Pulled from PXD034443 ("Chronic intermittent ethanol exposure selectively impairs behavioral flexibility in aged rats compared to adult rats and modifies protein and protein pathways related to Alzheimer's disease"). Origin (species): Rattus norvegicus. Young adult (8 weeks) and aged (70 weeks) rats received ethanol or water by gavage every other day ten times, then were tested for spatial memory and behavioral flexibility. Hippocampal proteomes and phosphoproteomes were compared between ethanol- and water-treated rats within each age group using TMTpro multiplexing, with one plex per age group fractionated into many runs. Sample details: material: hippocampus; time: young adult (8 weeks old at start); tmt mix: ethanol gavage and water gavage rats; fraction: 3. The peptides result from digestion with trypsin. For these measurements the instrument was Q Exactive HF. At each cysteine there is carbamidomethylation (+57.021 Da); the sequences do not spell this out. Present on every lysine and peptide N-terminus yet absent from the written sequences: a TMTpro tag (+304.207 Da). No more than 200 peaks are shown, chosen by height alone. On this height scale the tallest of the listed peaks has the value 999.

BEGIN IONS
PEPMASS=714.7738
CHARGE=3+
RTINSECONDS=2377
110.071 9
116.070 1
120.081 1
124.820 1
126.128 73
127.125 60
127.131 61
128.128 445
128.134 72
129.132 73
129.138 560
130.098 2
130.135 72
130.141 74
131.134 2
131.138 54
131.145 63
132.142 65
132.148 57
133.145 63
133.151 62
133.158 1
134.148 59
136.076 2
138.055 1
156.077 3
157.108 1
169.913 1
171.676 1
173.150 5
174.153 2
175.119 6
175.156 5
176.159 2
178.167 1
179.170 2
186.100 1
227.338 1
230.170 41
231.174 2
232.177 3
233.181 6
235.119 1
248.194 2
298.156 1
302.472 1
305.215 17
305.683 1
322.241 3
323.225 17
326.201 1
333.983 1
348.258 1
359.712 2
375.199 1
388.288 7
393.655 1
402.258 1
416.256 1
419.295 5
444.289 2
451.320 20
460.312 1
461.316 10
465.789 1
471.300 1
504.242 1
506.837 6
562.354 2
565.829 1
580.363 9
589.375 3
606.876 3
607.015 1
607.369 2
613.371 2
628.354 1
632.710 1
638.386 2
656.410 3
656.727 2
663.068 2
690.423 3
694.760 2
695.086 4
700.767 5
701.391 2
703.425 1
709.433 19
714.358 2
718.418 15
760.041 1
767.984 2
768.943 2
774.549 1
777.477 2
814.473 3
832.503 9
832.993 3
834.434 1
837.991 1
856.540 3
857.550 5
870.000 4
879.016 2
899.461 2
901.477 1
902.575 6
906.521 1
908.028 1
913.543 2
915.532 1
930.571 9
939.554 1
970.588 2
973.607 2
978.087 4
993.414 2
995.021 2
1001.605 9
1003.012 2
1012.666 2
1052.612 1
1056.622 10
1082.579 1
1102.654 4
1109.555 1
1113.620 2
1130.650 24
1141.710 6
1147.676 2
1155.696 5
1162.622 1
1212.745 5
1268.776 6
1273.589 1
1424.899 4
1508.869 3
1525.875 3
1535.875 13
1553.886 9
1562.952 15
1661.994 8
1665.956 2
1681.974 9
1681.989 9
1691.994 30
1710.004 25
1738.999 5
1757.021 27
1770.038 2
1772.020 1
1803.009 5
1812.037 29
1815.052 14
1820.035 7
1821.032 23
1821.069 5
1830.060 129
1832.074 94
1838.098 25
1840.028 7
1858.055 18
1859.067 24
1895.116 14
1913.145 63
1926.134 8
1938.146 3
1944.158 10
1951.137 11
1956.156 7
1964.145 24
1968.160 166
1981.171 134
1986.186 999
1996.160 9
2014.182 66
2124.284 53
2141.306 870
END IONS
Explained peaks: 451.320 y1, 580.363 y2, 1012.666 y3, 506.837 y3^2+, 1141.710 y4, 1212.745 y5, 606.876 y5^2+, 656.410 y6^2+, 1424.899 y7, 777.477 y8^2+, 1681.989 y9, 461.316 b1, 589.375 b2, 718.418 b3, 359.712 b3^2+, 416.256 b4^2+, 930.571 b5, 465.789 b5^2+, 1001.605 b6, 1130.650 b7, 565.829 b7^2+, 1562.952 b8, 1691.994 b9, 562.354 y2-H2O, 832.503 y9-H2O^2+, 832.993 y9-NH3^2+, 701.391 b3-NH3, 814.473 b4-NH3, 913.543 b5-NH3, 1113.620 b7-NH3, 837.991 b9-NH3^2+, 690.423 a3, 902.575 a5, 973.607 a6, 1102.654 a7, 305.215 whole tag, 126.128 reporter, 127.125 reporter, 127.131 reporter, 128.128 reporter, 128.134 reporter, 129.132 reporter, 129.138 reporter, 130.135 reporter, 130.141 reporter, 131.134 reporter, 131.138 reporter, 131.145 reporter, 132.142 reporter, 132.148 reporter, 133.145 reporter, 133.151 reporter, 133.158 reporter, 134.148 reporter
Potential peptides:
#1 RQEIVAEKEK (prob. 0.90)
Chemical formula: C76[13C]21H167N19[15N]6O27
Error: +0.3 ppm
Share of listed intensity explained: 40%
Bonds covered: 9 of 9
Protein match: Coronin (Coro1c, A6J220)
Protein's organism: Rattus norvegicus